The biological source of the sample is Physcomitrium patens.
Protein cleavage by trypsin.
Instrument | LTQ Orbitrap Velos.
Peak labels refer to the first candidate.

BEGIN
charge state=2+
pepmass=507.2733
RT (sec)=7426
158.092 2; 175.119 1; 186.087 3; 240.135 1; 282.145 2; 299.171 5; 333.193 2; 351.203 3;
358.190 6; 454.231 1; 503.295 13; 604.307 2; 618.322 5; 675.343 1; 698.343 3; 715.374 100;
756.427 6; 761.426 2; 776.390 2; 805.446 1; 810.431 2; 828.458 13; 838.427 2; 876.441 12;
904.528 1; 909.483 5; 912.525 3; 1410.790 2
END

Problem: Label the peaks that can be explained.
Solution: [(175.119, "y1+ +R"), (503.295, "y4+ +LQS"), (618.322, "y5+ +D"), (715.374, "y6+ +P"), (358.190, "y6++"), (828.458, "y7+ +L"), (186.087, "b2+ +NA"), (299.171, "b3+ +L"), (698.343, "y6-NH3+"), (282.145, "b3-NH3+"), (158.092, "a2+"), (454.231, "int(PDLQ)")]

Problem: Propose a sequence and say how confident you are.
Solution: NALPDLQSR (prob. 99%)

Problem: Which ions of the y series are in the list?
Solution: y1, y4, y5, y6 and y7.

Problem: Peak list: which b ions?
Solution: b2 and b3.

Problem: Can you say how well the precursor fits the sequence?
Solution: The error is +1.9 ppm relative to the theoretical m/z of 507.2724.

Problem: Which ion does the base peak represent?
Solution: The ion observed at m/z 715.374 is y6+. It represents the last 6 residues (PDLQSR), charge 1+.